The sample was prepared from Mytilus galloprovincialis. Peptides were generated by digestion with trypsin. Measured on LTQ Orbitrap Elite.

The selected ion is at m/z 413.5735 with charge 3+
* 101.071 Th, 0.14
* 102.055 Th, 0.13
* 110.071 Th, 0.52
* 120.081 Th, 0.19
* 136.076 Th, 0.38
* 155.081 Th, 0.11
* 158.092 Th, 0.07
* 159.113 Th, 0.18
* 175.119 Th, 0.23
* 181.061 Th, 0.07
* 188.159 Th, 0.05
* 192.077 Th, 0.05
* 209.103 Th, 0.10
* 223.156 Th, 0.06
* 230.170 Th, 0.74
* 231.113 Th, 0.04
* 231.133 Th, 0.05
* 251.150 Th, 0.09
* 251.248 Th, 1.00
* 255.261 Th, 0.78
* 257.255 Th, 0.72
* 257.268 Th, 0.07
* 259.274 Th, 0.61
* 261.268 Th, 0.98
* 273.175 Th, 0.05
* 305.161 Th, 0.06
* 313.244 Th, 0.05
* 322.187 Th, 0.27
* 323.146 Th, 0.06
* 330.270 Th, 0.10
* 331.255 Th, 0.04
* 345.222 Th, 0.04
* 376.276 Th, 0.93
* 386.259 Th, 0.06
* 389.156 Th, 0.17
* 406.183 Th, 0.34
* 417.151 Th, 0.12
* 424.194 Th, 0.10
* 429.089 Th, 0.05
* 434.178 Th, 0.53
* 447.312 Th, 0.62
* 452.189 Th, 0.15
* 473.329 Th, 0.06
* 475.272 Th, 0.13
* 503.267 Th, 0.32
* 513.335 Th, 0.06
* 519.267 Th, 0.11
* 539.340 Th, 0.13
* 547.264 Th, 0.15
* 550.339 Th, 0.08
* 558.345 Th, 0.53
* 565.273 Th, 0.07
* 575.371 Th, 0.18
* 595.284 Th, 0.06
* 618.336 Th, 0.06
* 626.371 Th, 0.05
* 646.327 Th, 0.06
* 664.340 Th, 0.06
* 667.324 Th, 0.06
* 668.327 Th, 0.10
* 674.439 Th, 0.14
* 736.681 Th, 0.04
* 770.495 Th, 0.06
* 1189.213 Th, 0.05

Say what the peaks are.
y1 +K(tmt) (376.276), y2 +A (447.312), y3 +Q (575.371), y4 +V (674.439), b4 (452.189), b5 +L (565.273), b6 +V (664.340), y3-NH3 (558.345), y5-NH3 (770.495), b4-H2O (434.178), b5-H2O (547.264), b6-H2O (646.327), a1 (102.055), a4 (424.194), AHL internal (322.187), NAH internal (323.146), imm(Q) (101.071), imm(H) (110.071), cleaved tag (230.170)

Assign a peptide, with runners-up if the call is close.
#1 ENAHLVQAK(tmt) - confident, 99%

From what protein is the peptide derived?
glutamate dehydrogenase [NAD(P)(+)] (MGAL_10B037537, A0A8B6DR79), residues 375 to 383.